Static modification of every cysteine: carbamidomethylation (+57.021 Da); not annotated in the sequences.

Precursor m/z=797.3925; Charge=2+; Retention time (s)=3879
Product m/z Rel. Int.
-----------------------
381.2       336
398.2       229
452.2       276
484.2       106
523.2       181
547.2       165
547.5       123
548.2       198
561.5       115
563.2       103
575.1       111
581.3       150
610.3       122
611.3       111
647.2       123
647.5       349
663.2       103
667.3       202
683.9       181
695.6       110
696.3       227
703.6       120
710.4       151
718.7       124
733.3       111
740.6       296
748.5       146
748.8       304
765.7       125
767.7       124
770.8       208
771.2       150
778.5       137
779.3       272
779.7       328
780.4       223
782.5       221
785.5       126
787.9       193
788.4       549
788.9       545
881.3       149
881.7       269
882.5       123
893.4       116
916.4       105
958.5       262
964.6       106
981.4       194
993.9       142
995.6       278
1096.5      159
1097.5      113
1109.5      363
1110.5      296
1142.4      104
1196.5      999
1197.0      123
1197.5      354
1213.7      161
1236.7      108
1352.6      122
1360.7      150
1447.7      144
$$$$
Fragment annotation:
- 381.2: y3
- 452.2: y4
- 523.2: y5
- 610.3: y6
- 881.3: y9
- 995.6: y10
- 1109.5: y11
- 1196.5: y12
- 683.9: y14(2+)
- 740.6: y15(2+)
- 398.2: b5
- 1360.7: b15
- 1447.7: b16
- 581.3: b7-H2O
- 696.3: b8-NH3
- 788.4: parent-H2O(2+)
- 1110.5: y11 isotope
Top candidate: GGIGLSNNSPSSAAFSK
P(correct): 0.99
Other possibilities: nothing close
Calculated mass: 1592.7794 Da
Mass error: -5.6 ppm
Matched intensity: 38%
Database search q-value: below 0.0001
Taxon: Prymnesium parvum
Observed mass: 1592.770 Da
Residues whose order the peaks leave open: G4-L5, S9-S11

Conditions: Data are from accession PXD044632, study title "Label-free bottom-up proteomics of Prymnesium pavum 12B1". Organism: Prymnesium parvum. Sample conditions: strain: 12B1; material: lyophilized cell pellet; extract: tryptic peptides (urea/SDS lysate). Digestion of the proteins employed trypsin. The mass spectrometer used was Orbitrap Fusion, with CID as the fragmentation method. The fragment scans are low resolution (about ±0.5 m/z).